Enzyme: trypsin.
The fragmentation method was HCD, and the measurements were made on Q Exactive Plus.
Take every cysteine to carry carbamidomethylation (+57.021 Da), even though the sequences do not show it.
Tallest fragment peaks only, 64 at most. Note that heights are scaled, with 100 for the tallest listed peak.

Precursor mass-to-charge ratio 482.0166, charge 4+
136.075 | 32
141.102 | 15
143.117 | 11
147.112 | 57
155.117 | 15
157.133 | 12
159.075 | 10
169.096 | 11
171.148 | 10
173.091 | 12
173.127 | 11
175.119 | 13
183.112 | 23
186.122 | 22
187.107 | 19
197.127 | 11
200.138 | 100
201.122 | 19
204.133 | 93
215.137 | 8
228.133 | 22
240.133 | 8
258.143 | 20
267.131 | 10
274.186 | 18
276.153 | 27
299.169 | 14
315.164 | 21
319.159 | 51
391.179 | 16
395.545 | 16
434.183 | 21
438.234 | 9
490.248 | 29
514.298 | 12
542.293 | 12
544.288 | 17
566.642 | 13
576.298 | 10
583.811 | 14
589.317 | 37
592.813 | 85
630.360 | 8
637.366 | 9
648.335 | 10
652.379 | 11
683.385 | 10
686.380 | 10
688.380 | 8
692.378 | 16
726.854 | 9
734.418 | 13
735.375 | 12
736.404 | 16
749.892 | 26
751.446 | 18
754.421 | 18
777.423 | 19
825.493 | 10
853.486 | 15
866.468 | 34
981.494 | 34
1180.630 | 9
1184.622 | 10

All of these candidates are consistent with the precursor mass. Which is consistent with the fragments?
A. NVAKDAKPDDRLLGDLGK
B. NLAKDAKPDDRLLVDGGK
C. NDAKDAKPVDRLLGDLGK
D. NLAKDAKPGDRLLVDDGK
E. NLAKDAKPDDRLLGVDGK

Choose D, NLAKDAKPGDRLLVDDGK.

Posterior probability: 0.99
Matched peaks: 147.112 [y1] | 186.122 [y2-H2O] | 187.107 [y2-NH3] | 200.138 [a2] | 204.133 [y2] | 228.133 [b2] | 267.131 [y5^2] | 299.169 [b3] | 315.164 [int. AKD] | 319.159 [y3] | 395.545 [y11^3] | 434.183 [y4] | 514.298 [a5] | 542.293 [b5] | 544.288 [y10^2] | 566.642 [y16^3] | 583.811 [b11^2] | 592.813 [y11^2] | 688.380 [b13-NH3^2] | 692.378 [y13^2] | 749.892 [y14^2] | 1184.622 [y11]